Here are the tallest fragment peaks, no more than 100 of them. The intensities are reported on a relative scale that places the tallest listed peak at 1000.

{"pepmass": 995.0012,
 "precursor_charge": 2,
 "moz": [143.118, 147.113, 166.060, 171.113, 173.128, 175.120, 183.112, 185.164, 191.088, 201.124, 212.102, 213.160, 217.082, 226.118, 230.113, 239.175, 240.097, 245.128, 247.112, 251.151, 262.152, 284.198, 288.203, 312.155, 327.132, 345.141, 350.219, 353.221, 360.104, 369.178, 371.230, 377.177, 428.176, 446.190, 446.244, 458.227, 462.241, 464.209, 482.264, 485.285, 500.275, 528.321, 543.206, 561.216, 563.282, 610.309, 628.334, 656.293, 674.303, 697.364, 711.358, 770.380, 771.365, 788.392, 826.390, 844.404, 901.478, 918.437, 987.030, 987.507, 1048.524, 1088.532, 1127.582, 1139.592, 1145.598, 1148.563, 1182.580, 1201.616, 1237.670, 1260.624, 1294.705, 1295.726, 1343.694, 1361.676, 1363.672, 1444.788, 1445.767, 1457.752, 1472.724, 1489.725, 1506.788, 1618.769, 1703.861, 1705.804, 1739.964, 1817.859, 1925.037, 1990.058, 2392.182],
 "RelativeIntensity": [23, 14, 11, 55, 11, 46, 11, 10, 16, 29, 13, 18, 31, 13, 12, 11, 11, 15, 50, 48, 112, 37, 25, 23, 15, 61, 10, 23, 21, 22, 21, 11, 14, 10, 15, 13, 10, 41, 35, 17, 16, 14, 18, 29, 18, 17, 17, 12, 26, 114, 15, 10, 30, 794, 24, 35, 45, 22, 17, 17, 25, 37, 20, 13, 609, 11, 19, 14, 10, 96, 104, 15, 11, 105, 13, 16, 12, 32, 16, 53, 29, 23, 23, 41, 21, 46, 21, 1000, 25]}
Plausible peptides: {"AVISEQTDPFIPQVSDSR": 0.99}
Monoisotopic mass: 1987.9851 Da; Cleavages seen: 14 of 17; Protein: A-factor receptor protein (arpA4, A0ABY3YWR8); Position in protein: 59-76; Organism: Streptomyces rimosus; Observed mass: 1987.988 Da; Stretches of unproven order: A1-V2, P9-F10, P12-Q13
Identified fragments:
- a2, 143.118
- b2, 171.113
- internal-IS-CO, 173.128
- y1, 175.120
- internal-IS-H2O, 183.112
- internal-VI-CO, 185.164
- internal-IS, 201.124
- internal-QT-H2O, 212.102
- internal-VI, 213.160
- internal-SE, 217.082
- internal-PQ, 226.118
- internal-QT, 230.113
- y2-NH3, 245.128
- y2, 262.152
- b3, 284.198
- internal-SEQ-H2O, 327.132
- internal-SEQ, 345.141
- b4-H2O, 353.221
- b4, 371.230
- y3, 377.177
- internal-SEQT, 446.190
- internal-ISEQ, 458.227
- y4, 464.209
- b5-H2O, 482.264
- b5, 500.275
- y5, 563.282
- b6, 628.334
- y6-NH3, 674.303
- y7-H2O, 770.380
- y7-NH3, 771.365
- y7, 788.392
- b8-H2O, 826.390
- b8, 844.404
- y8, 901.478
- b10, 1088.532
- y10-H2O, 1127.582
- y10, 1145.598
- b11, 1201.616
- y11, 1260.624
- y12, 1361.676
- y13-NH3, 1472.724
- y13, 1489.725
- y14, 1618.769
- y15, 1705.804

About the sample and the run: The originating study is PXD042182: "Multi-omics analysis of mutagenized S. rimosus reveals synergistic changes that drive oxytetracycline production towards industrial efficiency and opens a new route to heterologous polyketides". The specimen is from Streptomyces rimosus subsp. rimosus. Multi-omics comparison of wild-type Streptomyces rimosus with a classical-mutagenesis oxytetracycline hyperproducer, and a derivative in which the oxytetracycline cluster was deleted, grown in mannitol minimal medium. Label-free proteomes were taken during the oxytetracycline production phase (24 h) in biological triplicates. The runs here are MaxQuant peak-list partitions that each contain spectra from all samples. Recorded for this sample: material: cells. Proteins were subjected to digestion with trypsin. These spectra were measured on Q Exactive HF. Note that fragments of known charge are reported as if singly charged.